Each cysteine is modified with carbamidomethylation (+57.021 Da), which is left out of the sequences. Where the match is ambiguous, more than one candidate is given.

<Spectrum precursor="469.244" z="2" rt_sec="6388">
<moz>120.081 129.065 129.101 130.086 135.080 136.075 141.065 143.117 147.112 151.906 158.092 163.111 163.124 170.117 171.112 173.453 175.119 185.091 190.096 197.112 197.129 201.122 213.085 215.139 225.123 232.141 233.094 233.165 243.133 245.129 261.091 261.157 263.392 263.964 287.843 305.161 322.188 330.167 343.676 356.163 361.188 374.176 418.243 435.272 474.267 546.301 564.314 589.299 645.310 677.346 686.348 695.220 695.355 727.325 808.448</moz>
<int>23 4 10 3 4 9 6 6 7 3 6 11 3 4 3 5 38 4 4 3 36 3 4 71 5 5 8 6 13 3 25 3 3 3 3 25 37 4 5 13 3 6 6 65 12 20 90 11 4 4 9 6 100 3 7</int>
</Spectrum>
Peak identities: {"120.081": "imm(F)", "158.092": "y1-NH3", "175.119": "y1", "215.139": "a2", "225.123": "b2-H2O", "233.094": "internal ME-CO", "243.133": "b2", "261.091": "internal ME", "305.161": "y2-NH3", "322.188": "y2", "356.163": "b3-H2O", "374.176": "b3", "418.243": "y3-NH3", "435.272": "y3", "546.301": "y4-H2O", "564.314": "y4", "677.346": "y5-H2O", "695.355": "y5"}
Assignment: ELMEIFR
Confidence: very high, 99%
Chemical formula: C42H68N10O12S
Theoretical neutral mass: 936.4739 Da
Source protein: Cleavage stimulation factor subunit 3 (CSTF3, Q12996)
Taxon: Homo sapiens
Observed mass: 936.473 Da
Termini: one end was not made by the enzyme
Residues whose order the peaks leave open: E1-L2

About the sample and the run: The sample was obtained from Homo sapiens. Conditions of this sample: strain: HEK293T; material: cells; genotype: 3x-FLAG-viperin overexpression; treatment: anti-FLAG pull-down; extract: anti-FLAG immunoprecipitation. enzyme=trypsin. These are HCD spectra acquired on Orbitrap Fusion.